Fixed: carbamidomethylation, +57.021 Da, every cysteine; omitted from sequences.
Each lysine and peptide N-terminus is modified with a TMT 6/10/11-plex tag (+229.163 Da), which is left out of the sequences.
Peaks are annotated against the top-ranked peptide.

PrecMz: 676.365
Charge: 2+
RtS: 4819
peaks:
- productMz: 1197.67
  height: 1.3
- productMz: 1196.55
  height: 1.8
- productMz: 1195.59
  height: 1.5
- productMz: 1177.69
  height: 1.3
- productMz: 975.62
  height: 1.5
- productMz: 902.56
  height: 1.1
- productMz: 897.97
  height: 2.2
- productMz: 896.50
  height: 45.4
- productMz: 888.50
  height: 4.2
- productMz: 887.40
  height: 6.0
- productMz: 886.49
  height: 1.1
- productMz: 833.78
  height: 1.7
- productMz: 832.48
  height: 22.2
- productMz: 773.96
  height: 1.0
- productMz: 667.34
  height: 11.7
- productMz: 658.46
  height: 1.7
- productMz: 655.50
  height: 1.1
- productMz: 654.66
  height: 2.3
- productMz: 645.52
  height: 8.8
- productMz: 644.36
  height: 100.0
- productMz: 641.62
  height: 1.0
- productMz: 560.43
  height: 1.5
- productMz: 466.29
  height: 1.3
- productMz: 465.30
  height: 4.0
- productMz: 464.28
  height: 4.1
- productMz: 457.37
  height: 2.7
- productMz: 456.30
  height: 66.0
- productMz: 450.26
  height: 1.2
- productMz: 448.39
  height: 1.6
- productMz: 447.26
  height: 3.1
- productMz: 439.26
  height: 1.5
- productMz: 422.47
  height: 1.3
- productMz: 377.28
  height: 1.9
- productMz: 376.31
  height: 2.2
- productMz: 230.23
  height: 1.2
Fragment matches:
456.30  y4
896.50  b5
1177.69  b8
667.34  parent-H2O++
457.37  y4 isotope
Best hit: M[+15.9949]LQYDPALR
Confidence in the match: 0.90
Elemental formula: C57[13C]4H99N14[15N]O17S
Matched intensity: 41%
Backbone bonds with an ion: 2 of 8
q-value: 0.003
Protein: Cell division control protein 2 (PAPYR_7842, A0ABQ8UDE9)
Protein positions: 345-353
Observed mass: 1350.715 Da

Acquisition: Species sampled: Paratrimastix pyriformis. Sample conditions: material: cells; tmt channels: differential centrifugation subcellular fractions (LOPIT). Digestion protease: trypsin. Measured on Orbitrap Fusion (CID). Expect fragment mass errors of up to 0.5 m/z.